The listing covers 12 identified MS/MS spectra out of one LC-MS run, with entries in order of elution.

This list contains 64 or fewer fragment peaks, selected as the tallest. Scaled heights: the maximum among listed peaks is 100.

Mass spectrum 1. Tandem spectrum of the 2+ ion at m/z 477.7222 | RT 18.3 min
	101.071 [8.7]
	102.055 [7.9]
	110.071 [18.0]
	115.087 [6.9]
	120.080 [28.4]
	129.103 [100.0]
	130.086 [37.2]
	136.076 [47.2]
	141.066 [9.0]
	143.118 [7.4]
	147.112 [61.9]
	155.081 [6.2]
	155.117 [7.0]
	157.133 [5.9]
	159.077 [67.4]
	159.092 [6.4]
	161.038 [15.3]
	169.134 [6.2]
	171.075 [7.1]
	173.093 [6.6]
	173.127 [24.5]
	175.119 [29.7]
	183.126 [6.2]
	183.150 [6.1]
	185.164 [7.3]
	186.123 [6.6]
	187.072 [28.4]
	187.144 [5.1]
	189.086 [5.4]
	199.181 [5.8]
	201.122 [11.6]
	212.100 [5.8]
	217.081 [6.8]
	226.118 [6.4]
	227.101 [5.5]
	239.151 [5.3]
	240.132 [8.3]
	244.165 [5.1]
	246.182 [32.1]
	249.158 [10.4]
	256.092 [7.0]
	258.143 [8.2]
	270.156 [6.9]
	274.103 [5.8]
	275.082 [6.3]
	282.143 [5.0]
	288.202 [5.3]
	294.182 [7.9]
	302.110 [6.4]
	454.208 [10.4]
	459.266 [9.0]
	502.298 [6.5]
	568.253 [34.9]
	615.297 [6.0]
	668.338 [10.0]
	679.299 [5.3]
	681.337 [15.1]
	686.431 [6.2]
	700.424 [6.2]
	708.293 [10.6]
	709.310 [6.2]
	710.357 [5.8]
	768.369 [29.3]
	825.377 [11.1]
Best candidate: DASINC[Carbamidomethyl]FK, confident, 99%
Matched peaks: 129.103 y1-18, 159.077 a2, 147.112 y1, 130.086 y1-17, 568.253 y4, 768.369 y6, 120.080 Imm-F, 187.072 b2, 681.337 y5, 454.208 y3, 294.182 y2, 256.092 b3-18, 274.103 b3

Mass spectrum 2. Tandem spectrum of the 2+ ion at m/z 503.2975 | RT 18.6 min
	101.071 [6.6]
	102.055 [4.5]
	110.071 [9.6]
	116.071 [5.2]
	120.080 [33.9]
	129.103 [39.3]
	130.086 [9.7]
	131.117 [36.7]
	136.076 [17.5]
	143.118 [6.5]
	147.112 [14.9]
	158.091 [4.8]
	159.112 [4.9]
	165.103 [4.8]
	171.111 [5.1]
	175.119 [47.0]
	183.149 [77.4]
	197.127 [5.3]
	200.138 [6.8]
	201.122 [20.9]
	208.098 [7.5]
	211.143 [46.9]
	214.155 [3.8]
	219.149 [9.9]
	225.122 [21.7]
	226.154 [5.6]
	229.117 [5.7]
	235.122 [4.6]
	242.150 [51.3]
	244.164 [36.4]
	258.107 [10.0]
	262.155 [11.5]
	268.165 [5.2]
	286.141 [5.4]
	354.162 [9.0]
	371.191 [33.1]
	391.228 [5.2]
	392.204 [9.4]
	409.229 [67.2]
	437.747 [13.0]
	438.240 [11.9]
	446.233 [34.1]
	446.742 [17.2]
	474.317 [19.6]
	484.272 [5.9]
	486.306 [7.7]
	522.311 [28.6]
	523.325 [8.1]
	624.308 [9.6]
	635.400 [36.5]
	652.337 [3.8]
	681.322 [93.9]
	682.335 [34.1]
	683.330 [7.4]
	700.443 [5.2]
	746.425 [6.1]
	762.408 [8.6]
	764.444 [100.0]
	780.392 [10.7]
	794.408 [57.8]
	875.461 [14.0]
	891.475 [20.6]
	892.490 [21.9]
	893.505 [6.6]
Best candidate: IQEILPHR, confident, 99%
Matched peaks: 764.444 y6, 409.229 y3, 242.150 b2, 175.119 y1, 635.400 y5, 371.191 b3, 522.311 y4, 892.490 y7, 225.122 b2-17, 875.461 y7-17, 437.747 y7-18^2, 438.240 y7-17^2, 110.071 Imm-H, 392.204 y3-17, 354.162 b3-17, 101.071 Imm-Q, 746.425 y6-18, 484.272 b4, 158.091 y1-17, 102.055 Imm-E, 214.155 a2

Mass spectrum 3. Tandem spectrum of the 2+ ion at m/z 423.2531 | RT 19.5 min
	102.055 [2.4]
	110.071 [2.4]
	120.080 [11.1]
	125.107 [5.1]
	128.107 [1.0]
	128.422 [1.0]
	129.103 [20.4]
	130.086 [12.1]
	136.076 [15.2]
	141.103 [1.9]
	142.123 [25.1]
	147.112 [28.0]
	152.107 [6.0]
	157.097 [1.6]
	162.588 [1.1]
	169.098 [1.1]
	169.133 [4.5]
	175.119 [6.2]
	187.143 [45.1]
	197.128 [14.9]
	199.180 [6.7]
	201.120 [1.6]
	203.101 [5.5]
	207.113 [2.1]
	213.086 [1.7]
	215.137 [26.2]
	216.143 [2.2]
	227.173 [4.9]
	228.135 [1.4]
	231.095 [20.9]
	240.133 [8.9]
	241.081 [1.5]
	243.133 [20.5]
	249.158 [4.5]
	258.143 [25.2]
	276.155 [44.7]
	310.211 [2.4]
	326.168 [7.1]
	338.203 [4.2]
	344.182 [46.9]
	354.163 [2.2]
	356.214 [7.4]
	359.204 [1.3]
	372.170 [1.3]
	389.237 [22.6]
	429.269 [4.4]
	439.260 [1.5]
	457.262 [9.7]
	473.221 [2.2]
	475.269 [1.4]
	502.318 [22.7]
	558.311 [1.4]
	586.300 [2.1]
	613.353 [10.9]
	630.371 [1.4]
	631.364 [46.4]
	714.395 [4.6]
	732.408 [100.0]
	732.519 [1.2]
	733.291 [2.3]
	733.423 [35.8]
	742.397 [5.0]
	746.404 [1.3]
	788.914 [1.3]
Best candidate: ITELIEK, confident, 99%
Matched peaks: 732.408 y6, 344.182 b3, 631.364 y5, 187.143 a2, 276.155 y2, 147.112 y1, 215.137 b2, 258.143 y2-18, 502.318 y4, 389.237 y3, 231.095 int TE, 243.133 int EL, 129.103 y1-18, 197.128 b2-18, 130.086 y1-17, 613.353 y5-18, 457.262 b4, 356.214 int ELI, 326.168 b3-18, 199.180 int LI-28, 203.101 int TE-28, 227.173 int LI, 714.395 y6-18, 429.269 a4, 338.203 int ELI-18, 102.055 Imm-E, 213.086 int TE-18

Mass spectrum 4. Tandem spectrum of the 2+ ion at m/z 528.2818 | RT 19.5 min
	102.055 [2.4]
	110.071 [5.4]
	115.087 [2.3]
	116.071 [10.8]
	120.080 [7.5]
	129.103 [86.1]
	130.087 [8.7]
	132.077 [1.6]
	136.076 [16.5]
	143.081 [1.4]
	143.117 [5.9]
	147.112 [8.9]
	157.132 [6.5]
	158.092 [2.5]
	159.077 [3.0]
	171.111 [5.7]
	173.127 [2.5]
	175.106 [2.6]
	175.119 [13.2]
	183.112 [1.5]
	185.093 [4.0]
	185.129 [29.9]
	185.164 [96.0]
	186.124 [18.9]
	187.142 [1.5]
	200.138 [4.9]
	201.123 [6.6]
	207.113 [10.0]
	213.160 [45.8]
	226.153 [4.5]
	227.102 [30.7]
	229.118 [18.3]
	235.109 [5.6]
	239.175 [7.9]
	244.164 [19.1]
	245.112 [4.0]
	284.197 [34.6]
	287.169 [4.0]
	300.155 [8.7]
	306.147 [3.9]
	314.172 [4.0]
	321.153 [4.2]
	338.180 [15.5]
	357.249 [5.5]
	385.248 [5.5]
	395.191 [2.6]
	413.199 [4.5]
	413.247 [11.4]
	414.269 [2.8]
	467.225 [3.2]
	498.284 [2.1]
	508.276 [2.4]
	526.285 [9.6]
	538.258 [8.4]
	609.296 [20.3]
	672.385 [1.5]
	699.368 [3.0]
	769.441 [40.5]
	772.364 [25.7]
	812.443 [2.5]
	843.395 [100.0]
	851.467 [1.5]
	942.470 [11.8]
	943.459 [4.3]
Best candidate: IVAYAAEYR, confident, 99%
Matched peaks: 843.395 y7, 185.164 a2, 213.160 b2, 284.197 b3, 772.364 y6, 609.296 y5, 136.076 Imm-Y, 338.180 y2, 175.119 y1, 942.470 y8, 207.113 int AY-28, 538.258 y4, 143.117 int VA-28, 171.111 int VA, 235.109 int AY, 413.199 y7-18^2, 321.153 y2-17, 306.147 int AYA, 467.225 y3, 158.092 y1-17, 102.055 Imm-E, 115.087 int AA-28, 143.081 int AA

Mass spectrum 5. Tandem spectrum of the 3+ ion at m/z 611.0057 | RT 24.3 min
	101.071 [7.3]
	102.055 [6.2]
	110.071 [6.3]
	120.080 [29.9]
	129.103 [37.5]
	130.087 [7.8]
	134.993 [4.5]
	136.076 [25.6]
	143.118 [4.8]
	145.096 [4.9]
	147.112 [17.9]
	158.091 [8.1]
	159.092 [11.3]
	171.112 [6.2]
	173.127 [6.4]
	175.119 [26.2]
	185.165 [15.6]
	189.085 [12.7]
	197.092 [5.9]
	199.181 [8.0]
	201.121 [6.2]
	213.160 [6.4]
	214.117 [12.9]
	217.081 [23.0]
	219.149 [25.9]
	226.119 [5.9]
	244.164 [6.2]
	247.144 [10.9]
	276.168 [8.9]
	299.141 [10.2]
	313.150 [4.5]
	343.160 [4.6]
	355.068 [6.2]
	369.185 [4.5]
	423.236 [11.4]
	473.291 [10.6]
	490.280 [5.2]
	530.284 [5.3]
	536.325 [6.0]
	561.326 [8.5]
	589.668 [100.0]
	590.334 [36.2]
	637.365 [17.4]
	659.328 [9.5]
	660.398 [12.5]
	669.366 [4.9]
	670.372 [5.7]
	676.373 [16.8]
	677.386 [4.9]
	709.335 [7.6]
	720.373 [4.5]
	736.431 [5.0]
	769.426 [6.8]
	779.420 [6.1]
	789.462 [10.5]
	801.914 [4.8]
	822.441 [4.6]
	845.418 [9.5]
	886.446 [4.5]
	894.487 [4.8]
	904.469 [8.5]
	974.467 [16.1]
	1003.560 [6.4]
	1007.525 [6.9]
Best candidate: VLTRPM[Oxidation]GDRLPQIYR, fairly confident, 90%
Matched peaks: 175.119 y1, 136.076 Imm-Y, 676.373 y5, 185.165 a2, 473.291 y7^2, 789.462 y6, 158.091 y1-17, 101.071 Imm-Q, 213.160 b2, 886.446 b8

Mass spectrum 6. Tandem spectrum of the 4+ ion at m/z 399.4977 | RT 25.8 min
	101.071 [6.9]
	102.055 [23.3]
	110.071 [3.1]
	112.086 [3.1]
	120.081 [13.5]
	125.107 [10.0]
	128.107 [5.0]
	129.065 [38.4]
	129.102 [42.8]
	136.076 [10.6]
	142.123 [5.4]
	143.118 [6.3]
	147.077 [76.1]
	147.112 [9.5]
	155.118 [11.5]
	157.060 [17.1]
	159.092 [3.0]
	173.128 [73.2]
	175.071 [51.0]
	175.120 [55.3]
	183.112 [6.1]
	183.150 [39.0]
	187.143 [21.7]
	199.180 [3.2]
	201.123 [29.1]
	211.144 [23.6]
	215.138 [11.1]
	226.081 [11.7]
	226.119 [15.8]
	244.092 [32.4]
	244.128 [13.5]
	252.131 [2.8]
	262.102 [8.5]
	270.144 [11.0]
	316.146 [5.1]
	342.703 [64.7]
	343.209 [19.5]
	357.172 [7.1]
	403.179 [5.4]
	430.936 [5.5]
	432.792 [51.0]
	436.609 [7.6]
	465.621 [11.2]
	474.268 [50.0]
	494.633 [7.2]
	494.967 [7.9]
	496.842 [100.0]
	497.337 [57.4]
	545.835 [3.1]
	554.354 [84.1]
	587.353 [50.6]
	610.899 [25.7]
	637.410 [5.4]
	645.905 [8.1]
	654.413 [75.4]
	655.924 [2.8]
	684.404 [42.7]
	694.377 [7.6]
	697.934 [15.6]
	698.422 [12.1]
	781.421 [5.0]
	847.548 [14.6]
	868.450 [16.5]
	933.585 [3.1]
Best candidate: LSSSIDKPIRPLIR, confident, 99%
Matched peaks: 496.842 y8^2, 554.354 y9^2, 147.077 int SS-28, 654.413 y11^2, 173.128 a2, 175.120 y1, 432.792 y7^2, 175.071 int SS, 183.150 int PI-28, 244.092 int SSS-18, 201.123 b2, 610.899 y10^2, 211.144 int PI, 157.060 int SS-18, 697.934 y12^2, 847.548 y7-17, 244.128 int DK, 465.621 y12^3, 270.144 b3-18, 262.102 int SSS, 645.905 y11-17^2, 494.967 y13^3 iso1, 436.609 y11^3, 494.633 y13^3, 357.172 b4-18, 183.112 b2-18, 637.410 y5-17, 112.086 Imm-R-17, 545.835 y9-17^2

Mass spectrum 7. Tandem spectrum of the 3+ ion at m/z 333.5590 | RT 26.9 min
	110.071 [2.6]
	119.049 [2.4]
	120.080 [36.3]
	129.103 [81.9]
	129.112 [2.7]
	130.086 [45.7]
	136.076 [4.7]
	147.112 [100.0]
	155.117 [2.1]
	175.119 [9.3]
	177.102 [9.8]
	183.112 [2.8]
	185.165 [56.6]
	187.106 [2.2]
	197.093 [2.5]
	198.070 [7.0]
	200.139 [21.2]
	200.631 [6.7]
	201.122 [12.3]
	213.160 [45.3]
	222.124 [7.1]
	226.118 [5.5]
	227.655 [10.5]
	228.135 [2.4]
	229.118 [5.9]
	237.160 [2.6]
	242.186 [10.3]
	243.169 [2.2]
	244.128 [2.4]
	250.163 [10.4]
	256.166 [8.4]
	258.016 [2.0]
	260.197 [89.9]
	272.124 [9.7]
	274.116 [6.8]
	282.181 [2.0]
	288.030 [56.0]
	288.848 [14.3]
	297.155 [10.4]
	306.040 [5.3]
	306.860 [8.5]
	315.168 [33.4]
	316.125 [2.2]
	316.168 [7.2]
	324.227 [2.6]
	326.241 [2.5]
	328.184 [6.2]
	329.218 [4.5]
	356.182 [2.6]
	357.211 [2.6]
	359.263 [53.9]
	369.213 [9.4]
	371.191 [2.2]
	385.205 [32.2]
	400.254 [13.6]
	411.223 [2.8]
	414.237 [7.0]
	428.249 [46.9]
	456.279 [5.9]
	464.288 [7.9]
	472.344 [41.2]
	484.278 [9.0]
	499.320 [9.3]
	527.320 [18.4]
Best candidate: AKDIVIVLK, confident, 99%
Matched peaks: 147.112 y1, 260.197 y2, 129.103 y1-18, 185.165 int IV-28, 359.263 y3, 428.249 b4, 130.086 y1-17, 213.160 int IV, 472.344 y4, 315.168 b3, 200.139 b2, 527.320 b5, 400.254 a4, 201.122 int DI-28, 297.155 b3-18, 242.186 y2-18, 499.320 a5, 328.184 int DIV, 229.118 int DI, 456.279 int KDIV, 183.112 b2-17, 411.223 b4-17, 357.211 int KDI, 326.241 int IVI, 244.128 int KD, 243.169 y2-17

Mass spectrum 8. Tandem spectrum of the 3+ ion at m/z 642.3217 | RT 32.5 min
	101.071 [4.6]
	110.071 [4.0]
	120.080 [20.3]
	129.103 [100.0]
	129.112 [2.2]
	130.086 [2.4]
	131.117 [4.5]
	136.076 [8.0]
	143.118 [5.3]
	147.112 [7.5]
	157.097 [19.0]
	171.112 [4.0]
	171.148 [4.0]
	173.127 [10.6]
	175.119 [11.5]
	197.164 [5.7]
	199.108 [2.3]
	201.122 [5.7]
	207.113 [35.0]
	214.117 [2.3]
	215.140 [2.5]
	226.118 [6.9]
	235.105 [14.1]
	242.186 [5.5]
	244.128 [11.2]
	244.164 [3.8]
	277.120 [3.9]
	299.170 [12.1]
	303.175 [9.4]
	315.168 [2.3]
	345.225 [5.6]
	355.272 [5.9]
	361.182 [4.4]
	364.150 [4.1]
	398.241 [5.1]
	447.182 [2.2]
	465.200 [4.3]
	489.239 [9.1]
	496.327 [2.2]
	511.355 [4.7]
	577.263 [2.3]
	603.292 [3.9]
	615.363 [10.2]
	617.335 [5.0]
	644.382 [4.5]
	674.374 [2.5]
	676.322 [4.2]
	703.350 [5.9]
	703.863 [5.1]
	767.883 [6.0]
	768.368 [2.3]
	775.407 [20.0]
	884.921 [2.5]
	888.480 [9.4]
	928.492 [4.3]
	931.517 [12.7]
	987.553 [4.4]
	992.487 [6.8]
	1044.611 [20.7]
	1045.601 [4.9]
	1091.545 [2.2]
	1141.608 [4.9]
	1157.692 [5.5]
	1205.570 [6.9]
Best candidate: GVSFETVNVDLM[Oxidation]KGEQR, confident, 99%
Matched peaks: 129.103 a2, 207.113 int SF-28, 120.080 Imm-F, 157.097 b2, 235.105 int SF, 175.119 y1, 244.128 b3, 173.127 int TV-28, 303.175 y2, 489.239 y4, 226.118 b3-18, 1205.570 y10, 992.487 y8, 767.883 y13^2, 703.350 y12^2, 201.122 int TV, 617.335 y5, 101.071 Imm-Q, 364.150 int SFE, 603.292 y10^2, 884.921 y15^2, 214.117 int VN, 129.112 Imm-R, 1091.545 y9

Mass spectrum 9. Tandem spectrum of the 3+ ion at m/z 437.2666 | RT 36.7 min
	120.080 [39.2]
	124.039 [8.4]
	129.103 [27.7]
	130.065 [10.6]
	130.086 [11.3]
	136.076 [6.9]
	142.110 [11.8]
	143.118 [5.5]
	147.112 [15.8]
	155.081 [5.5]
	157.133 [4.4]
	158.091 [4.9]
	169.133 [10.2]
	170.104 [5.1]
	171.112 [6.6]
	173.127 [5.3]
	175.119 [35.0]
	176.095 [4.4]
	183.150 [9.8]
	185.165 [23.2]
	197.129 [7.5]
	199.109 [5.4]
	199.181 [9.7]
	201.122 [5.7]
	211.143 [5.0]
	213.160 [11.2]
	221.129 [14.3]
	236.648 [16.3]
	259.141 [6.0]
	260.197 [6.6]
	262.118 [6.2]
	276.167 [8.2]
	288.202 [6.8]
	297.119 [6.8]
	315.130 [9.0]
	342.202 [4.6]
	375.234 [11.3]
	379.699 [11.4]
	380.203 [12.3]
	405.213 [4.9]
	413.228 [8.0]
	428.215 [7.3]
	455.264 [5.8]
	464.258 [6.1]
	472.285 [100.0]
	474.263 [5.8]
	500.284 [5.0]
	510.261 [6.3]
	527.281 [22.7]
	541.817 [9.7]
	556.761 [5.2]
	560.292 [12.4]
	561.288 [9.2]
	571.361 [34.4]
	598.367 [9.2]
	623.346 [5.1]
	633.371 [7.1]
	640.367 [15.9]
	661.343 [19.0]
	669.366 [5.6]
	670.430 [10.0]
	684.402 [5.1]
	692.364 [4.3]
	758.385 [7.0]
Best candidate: VIEANIVVPVTR, confident, 99%
Matched peaks: 472.285 y4, 175.119 y1, 571.361 y5, 185.165 a2, 527.281 b5, 236.648 y4^2, 640.367 b6, 375.234 y3, 213.160 b2, 169.133 int VP-28, 670.430 y6, 315.130 int EAN, 276.167 y2, 197.129 int VP, 428.215 int IEAN, 297.119 int EAN-18, 510.261 b5-17, 259.141 y2-17, 455.264 y4-17, 201.122 int VT, 173.127 int VT-28, 623.346 b6-17, 158.091 y1-17, 342.202 b3

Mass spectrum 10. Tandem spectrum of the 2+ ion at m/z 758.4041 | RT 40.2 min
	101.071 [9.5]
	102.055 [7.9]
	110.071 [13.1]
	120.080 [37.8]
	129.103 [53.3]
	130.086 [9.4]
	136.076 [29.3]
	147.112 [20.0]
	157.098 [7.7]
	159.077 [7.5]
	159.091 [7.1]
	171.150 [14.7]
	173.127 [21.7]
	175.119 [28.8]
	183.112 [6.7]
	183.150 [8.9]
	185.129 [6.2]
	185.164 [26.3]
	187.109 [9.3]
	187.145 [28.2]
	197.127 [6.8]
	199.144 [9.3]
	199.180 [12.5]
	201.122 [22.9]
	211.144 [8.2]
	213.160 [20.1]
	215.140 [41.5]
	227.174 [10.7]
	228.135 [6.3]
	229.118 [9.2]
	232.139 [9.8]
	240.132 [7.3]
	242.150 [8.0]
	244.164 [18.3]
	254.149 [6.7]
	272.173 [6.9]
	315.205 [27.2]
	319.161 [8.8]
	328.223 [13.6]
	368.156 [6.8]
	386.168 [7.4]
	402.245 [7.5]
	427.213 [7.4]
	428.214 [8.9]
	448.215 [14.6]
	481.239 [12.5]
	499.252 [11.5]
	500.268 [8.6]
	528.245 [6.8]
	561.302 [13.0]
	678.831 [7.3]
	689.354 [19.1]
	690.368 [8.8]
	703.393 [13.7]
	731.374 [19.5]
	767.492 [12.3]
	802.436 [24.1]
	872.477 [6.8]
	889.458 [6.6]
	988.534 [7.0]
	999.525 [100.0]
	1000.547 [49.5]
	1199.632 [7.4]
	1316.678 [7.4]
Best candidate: ASGTSLPAQGLMGLGR, fairly confident, 90%
Matched peaks: 999.525 y10, 175.119 y1, 703.393 y7, 499.252 b6-18, 232.139 y2, 101.071 Imm-Q, 500.268 y10^2, 159.077 b2, 402.245 y4, 386.168 b5-18

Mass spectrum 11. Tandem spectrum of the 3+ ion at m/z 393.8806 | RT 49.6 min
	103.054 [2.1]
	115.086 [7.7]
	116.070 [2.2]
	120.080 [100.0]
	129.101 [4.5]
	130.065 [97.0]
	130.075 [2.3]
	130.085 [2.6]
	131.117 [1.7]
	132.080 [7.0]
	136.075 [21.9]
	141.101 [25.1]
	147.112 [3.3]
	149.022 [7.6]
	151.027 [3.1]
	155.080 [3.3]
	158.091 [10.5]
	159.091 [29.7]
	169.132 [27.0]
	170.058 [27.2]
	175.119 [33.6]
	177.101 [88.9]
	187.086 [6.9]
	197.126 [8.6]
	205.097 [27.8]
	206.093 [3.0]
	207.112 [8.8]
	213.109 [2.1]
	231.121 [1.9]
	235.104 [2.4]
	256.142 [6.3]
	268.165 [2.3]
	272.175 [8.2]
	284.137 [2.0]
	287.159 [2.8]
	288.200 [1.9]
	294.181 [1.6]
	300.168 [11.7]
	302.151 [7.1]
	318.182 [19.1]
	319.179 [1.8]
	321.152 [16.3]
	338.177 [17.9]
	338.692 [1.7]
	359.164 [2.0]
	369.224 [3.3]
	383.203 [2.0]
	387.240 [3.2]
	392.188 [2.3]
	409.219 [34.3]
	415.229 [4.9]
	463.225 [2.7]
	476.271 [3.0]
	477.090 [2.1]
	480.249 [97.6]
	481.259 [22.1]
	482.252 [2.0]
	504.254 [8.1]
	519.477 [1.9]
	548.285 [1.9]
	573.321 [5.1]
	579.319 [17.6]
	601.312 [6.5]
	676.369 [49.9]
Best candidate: GFIWPVAAYR, confident, 99%
Matched peaks: 120.080 Imm-F, 480.249 y4, 177.101 a2, 676.369 y6, 409.219 y3, 175.119 y1, 159.091 Imm-W, 205.097 b2, 169.132 int PV-28, 136.075 Imm-Y, 318.182 b3, 338.177 y2, 579.319 y5, 321.152 y2-17, 300.168 b3-18, 158.091 y1-17, 197.126 int PV, 504.254 b4, 187.086 b2-18, 601.312 b5, 256.142 int WP-28, 573.321 a5, 463.225 y4-17, 268.165 int PVA, 392.188 y3-17, 284.137 int WP, 338.692 y6^2

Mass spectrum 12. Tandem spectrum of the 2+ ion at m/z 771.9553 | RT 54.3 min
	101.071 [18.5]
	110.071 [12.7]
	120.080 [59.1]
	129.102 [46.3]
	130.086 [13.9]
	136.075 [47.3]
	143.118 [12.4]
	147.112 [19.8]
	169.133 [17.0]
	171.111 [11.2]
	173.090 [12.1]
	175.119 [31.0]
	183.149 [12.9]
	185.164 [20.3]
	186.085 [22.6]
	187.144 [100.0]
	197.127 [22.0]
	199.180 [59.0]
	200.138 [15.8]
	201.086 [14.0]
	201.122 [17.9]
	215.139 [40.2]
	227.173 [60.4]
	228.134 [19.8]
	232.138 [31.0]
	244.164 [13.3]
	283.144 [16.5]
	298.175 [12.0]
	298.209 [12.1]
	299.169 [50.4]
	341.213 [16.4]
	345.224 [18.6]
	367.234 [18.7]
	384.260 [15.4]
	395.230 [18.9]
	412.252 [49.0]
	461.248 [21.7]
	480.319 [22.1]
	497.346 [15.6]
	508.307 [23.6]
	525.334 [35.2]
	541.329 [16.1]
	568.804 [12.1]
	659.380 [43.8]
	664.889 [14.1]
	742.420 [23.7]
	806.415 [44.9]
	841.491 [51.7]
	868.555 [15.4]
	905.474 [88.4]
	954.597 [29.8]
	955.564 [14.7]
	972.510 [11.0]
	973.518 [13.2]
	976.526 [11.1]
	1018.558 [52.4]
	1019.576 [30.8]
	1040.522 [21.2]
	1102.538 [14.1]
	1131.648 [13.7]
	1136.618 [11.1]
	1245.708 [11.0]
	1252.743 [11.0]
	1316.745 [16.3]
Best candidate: LLANLIVM[Oxidation]GSGIIGR, confident, 99%
Matched peaks: 905.474 y9, 227.173 b2, 199.180 a2, 1018.558 y10, 299.169 int LAN, 412.252 b4, 806.415 y8, 659.380 y7, 525.334 b5, 175.119 y1, 232.138 y2, 742.420 y8-64, 508.307 b5-17, 395.230 b4-17, 345.224 y3, 341.213 int NLI, 1316.745 y13, 384.260 a4, 1131.648 y11, 298.209 b3, 1245.708 y12

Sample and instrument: The sample analysed here came from Arabidopsis thaliana. The sample: strain: Col-0; material: seedling nuclei; time: 15-day-old seedlings; medium: MS medium with 1% sucrose; extract: nuclear protein extract. Peptides were generated by digestion with trypsin. Acquired on Q Exactive Plus.